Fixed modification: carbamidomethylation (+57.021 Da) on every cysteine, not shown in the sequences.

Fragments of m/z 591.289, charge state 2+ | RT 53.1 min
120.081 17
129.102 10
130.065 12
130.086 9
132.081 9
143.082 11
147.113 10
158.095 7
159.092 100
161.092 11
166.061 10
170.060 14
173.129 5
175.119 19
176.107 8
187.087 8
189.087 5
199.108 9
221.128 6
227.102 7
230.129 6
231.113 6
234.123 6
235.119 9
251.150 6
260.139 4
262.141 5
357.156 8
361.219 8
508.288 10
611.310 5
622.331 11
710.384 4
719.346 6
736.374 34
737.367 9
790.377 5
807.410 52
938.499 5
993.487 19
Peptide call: STWANNFSVR 99%
Formula: C52H76N16O16 | Calculated mass: 1180.5625 Da | Cleavages seen: 7 of 9 | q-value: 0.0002 | Taxon: Treponema denticola | Measured neutral mass: 1180.563 Da | Stretches of unproven order: S1-T2, S8-V9
Ions assigned: 120.08 F immonium, 158.10 y1-NH3, 159.09 W immonium, 161.09 a2, 175.12 y1, 189.09 b2, 357.16 b3-H2O, 361.22 y3, 508.29 y4, 622.33 y5, 719.35 y6-NH3, 736.37 y6, 790.38 y7-NH3, 807.41 y7, 993.49 y8

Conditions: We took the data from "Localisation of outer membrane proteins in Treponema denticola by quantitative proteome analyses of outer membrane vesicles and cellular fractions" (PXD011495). In terms of species, the sample is from Treponema denticola ATCC 35405. Sample conditions: strain: ATCC 35405. Enzyme: trypsin. Measurements were performed with Q Exactive as the instrument.